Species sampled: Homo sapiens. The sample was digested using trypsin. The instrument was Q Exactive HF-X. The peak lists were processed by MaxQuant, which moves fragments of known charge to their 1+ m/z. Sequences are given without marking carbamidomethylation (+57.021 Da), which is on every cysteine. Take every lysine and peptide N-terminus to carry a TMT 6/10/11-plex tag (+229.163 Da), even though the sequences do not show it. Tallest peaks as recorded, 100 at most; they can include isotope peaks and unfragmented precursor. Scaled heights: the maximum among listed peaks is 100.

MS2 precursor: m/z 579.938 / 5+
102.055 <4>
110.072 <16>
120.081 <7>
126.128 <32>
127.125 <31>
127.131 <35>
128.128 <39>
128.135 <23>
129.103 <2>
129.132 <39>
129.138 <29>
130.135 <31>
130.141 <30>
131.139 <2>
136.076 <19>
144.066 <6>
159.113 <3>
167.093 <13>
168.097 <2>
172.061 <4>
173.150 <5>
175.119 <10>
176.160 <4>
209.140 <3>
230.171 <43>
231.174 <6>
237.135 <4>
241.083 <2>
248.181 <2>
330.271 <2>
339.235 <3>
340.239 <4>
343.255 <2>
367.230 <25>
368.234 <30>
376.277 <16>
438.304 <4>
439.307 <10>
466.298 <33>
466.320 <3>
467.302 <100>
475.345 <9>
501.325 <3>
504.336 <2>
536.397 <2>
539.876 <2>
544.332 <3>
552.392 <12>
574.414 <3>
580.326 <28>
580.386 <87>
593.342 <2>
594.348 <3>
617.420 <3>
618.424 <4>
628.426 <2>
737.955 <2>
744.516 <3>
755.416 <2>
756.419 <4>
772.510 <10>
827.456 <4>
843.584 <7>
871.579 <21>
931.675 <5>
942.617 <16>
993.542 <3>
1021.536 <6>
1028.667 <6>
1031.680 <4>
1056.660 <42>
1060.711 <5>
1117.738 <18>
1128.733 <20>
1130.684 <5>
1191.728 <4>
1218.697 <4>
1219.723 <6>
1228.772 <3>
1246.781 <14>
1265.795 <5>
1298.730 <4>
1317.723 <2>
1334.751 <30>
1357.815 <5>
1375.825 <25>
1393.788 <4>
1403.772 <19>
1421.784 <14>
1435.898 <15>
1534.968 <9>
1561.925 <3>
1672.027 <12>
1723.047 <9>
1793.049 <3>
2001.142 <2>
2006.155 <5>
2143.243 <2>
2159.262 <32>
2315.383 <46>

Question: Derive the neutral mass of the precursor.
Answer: Computed: 2894.654 Da. Method: (m/z − 1.00728) × 5.

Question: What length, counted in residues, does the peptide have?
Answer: It contains 19 residues.

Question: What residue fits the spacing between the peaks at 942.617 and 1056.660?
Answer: The two peaks differ by 114.043; this matches asparagine (N), residue mass 114.043.

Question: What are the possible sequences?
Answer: GGKAVANYDSVEEGEKVVK
Match confidence: very strong

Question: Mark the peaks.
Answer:
y1 376.277
y2 475.345
y3 574.414
y4 931.675
y5 1060.711
y6 1117.738
y7 1246.781
y8 1375.825
y9++ 737.955
y10 1561.925
b4 772.510
b5 871.579
b6 942.617
b7 1056.660
b8 1219.723
b9 1334.751
b10 1421.784
y7-H2O 1228.772
y8-H2O 1357.815
b9-NH3 1317.723
b10-H2O 1403.772
a4 744.516
a5 843.584
a7 1028.667
a8 1191.728
a10 1393.788
int GEK 544.332
Imm-E 102.055
Imm-Y 136.076
tag ion 230.171
reporter ion 126.128
reporter ion 127.125
reporter ion 127.131
reporter ion 128.128
reporter ion 128.135
reporter ion 129.132
reporter ion 129.138
reporter ion 130.135
reporter ion 130.141
reporter ion 131.139
tag ion iso1 231.174

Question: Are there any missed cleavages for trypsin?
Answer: After K3 and K16; 2 in total.